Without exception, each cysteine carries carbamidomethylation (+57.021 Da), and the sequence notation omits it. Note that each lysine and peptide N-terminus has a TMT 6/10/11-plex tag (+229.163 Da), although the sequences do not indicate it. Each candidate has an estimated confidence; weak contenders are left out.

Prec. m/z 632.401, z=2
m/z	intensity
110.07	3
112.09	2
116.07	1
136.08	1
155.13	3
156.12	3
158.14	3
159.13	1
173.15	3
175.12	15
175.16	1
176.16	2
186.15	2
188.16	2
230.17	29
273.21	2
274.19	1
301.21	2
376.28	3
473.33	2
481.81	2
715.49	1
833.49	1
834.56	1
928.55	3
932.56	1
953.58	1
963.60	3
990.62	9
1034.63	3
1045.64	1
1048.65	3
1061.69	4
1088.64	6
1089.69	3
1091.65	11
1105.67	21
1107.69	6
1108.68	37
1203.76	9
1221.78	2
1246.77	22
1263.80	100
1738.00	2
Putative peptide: AGKFQVR (90%)
Mods: only the fixed ones
Intensity explained: 51%
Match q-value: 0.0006
Fragment annotation: R-NH3 immonium = 112.09, y1 = 175.12, whole tag = 230.17, a1 = 273.21, y2 = 274.19, b1 = 301.21, b3 = 715.49, y6 = 963.60, b5 = 990.62, a6 = 1061.69, b6 = 1089.69, precursor = 1263.80

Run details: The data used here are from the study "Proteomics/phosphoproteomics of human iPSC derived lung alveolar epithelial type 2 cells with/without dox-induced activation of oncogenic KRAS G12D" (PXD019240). The sample material stems from Homo sapiens. Experimental condition: strain: iPSC line with NKX2-1 GFP and SFTPC tdTomato reporters; material: iPSC-derived alveolar epithelial type 2 cells; genotype: doxycycline-inducible KRAS G12D in AAVS1; extract: whole proteome; tmt mix: doxycycline vs vehicle. The digest was prepared with trypsin. The data come from Q Exactive HF-X. Multiply charged fragments may be listed at their singly charged m/z, since the data were charge-deconvoluted.